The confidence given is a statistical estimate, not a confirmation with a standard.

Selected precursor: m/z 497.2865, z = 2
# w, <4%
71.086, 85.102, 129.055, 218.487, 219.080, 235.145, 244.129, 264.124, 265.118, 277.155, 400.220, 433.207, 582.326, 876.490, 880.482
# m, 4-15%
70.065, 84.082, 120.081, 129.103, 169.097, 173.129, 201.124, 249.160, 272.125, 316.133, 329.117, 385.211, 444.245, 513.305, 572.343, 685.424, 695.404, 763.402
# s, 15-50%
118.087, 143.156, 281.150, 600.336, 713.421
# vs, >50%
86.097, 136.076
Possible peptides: {"LSKDGVLYV": "near certain, 99%"}
Molecular formula: C46H76N10O14
Monoisotopic mass: 992.5542 Da
Matched intensity: 73%
Bonds covered: 6 of 8
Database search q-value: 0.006
Stretches of unproven order: K3-D4, G5-V6
Peak annotations: imm(Y) = 136.08; imm(L/I) = 86.10; y2 = 281.15; b7 = 713.42; y1 = 118.09; b6 = 600.34; imm(K-NH3) = 84.08; b7-H2O = 695.40; internal DGV = 272.13; internal LY-CO = 249.16; internal DGVL = 385.21; a7 = 685.42; a6 = 572.34; b2 = 201.12; b4 = 444.25; a2 = 173.13; b6-H2O = 582.33; internal KD = 244.13; internal KDGV = 400.22; y8 = 880.48; internal LY = 277.16; b8 = 876.49

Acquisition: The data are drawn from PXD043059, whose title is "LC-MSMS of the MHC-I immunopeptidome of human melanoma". In terms of species, the sample is from Homo sapiens. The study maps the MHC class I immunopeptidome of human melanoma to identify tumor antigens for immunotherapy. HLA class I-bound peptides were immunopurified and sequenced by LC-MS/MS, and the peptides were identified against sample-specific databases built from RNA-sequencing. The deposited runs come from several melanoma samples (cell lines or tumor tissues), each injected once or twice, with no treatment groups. Recorded for this sample: extract: MHC class I immunoprecipitated peptides. Which protease was used? None; the peptides were measured undigested. The instrument used was orbitrap.